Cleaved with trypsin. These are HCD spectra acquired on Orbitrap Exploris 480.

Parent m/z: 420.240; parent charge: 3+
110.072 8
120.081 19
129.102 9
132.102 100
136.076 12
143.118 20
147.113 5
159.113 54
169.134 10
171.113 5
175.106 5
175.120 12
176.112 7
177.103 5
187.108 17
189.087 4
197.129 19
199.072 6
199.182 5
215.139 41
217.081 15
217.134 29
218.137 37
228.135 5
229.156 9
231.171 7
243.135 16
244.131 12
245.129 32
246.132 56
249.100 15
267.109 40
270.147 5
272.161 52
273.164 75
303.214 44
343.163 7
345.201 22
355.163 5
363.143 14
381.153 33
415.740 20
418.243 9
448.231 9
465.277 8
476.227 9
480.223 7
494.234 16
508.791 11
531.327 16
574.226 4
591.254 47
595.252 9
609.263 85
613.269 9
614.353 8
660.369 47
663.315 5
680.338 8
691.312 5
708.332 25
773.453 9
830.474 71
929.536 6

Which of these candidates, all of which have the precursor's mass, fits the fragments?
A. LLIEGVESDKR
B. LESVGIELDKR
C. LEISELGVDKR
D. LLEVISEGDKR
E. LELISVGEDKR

B, that is, LESVGIELDKR.

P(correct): 0.99
Fragment ions:
y1: 175.120
y2: 303.214
y3: 418.243
y4: 531.327
y5: 660.369
y6: 773.453
y7: 830.474
y7^2+: 415.740
y8: 929.536
y8^2+: 465.277
y9^2+: 508.791
b2: 243.135
a2: 215.139
internal SVG: 244.131